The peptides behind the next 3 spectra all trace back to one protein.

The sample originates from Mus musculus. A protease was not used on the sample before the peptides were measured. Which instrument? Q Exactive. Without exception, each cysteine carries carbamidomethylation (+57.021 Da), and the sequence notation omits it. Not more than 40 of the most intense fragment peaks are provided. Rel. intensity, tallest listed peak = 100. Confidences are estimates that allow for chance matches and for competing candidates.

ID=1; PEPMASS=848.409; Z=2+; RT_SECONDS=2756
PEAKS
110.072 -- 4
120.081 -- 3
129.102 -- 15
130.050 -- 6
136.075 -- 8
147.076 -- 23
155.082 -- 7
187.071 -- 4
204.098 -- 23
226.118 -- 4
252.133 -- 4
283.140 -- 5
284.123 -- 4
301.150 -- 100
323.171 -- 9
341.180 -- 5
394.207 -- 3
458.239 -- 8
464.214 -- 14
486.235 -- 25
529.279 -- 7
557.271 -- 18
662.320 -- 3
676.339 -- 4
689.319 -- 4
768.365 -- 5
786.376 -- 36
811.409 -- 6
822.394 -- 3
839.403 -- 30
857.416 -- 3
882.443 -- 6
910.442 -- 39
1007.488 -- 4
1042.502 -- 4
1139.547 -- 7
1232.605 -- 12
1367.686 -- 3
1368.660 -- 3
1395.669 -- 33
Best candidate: APPGAYPGQAPPGAYPGQ
Match confidence: 99%
Explained peaks:
130.050 y1-17
136.075 immonium Y
147.076 y1
155.082 int PG
187.071 y2-17
204.098 y2
226.118 int PGA
252.133 int PPG
283.140 y3-18
284.123 y3-17
301.150 y3
323.171 b4
394.207 b5
464.214 y4
486.235 int PPGAY
529.279 a6
557.271 b6
689.319 y7
786.376 y8
811.409 a9
839.403 b9
857.416 y9
882.443 a10
910.442 b10
1007.488 b11
1042.502 y11
1139.547 y12
1232.605 b14
1395.669 b15

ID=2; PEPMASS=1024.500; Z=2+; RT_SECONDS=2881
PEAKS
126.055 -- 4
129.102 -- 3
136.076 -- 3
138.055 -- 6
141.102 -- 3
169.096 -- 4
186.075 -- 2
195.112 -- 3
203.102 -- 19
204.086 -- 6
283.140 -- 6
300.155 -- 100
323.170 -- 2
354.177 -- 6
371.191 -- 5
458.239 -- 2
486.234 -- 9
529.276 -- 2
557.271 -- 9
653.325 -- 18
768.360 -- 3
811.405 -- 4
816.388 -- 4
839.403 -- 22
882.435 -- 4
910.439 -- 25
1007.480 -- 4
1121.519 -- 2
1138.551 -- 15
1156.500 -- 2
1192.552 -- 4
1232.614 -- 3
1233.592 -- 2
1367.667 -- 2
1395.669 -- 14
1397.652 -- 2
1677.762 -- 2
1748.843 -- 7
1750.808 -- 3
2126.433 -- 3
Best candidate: APPGAYPGQAPPGAYPGQAPPS
Match confidence: 98%
Explained peaks:
136.076 immonium Y
141.102 a2
169.096 b2
195.112 int PP
203.102 y2
283.140 int PGQ
300.155 y3
323.170 b4
354.177 int PGQA
371.191 y4
486.234 int PPGAY
529.276 a6
557.271 b6
653.325 y7
811.405 a9
816.388 y8
839.403 b9
910.439 b10
1121.519 y12-17
1138.551 y12
1192.552 y13-17
1232.614 b14
1367.667 a15
1395.669 b15
1748.843 b19

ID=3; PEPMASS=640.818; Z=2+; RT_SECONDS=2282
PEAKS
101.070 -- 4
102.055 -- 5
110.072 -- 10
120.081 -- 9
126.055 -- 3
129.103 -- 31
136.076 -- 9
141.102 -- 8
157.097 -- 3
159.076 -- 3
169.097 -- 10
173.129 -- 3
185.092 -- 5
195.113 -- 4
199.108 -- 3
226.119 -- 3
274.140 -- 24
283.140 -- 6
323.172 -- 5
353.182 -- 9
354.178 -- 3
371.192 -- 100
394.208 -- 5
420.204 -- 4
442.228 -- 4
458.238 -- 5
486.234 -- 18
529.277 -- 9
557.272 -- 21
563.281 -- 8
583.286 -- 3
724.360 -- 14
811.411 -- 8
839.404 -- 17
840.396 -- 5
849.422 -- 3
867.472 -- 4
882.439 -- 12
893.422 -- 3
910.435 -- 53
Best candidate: APPGAYPGQAPPSA
Match confidence: 99%
Explained peaks:
101.070 immonium Q
136.076 immonium Y
141.102 a2
157.097 int PS-28
159.076 y2-18
169.097 b2
185.092 int PS
195.113 int PP
226.119 int PGA
274.140 y3
283.140 int PGQ
323.172 b4
353.182 y4-18
354.178 int PGQA
371.192 y4
394.208 b5
442.228 y5
486.234 int PPGAY
529.277 a6
557.272 b6
583.286 int PPGAYP
724.360 y8
811.411 a9
839.404 b9
893.422 b10-17
910.435 b10

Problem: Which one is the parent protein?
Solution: Galectin-3 (Lgals3, P16110).

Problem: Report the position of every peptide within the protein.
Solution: APPGAYPGQAPPGAYPGQ (48-65), APPGAYPGQAPPGAYPGQAPPS (48-69), APPGAYPGQAPPSA (57-70).

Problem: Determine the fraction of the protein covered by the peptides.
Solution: They account for 23 of the protein's 264 residues (9%).